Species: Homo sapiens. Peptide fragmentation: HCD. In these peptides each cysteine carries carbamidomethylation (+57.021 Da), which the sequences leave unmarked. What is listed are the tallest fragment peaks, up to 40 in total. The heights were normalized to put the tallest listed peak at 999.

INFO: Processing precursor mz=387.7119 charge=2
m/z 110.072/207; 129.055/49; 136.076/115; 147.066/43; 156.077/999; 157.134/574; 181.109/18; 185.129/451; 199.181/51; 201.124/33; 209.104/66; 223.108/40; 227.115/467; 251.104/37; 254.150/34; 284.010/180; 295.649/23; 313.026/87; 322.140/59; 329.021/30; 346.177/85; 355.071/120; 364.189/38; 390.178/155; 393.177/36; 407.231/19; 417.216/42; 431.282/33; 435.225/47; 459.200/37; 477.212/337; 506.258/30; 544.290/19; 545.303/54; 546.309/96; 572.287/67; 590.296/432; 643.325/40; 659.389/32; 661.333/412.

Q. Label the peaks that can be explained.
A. y1+ = 156.08, y2+ = 227.12, y3+ = 390.18, y4+ = 477.21, y5+ = 590.30, y5++ = 295.65, y6+ = 661.33, b2+ = 185.13, y2-H2O+ = 209.10, y4-H2O+ = 459.20, y5-H2O+ = 572.29, y6-H2O+ = 643.33, a2+ = 157.13, int LS = 201.12, int SY-CO = 223.11, int SY = 251.10, int SYA = 322.14, int LSY-H2O = 346.18, int LSY = 364.19, int ALSY = 435.23, immonium H = 110.07, immonium Y = 136.08

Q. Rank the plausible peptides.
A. IALSYAH [high]

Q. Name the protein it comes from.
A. 1-phosphatidylinositol 3-phosphate 5-kinase (PIKFYVE, Q9Y2I7), residues 216 to 222.

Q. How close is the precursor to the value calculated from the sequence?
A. theoretical_mz=387.7109; error=+2.7 ppm.

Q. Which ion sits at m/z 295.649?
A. The peak at m/z 295.649 is assigned to y5++, which represents the last 5 residues (LSYAH), charge 2+.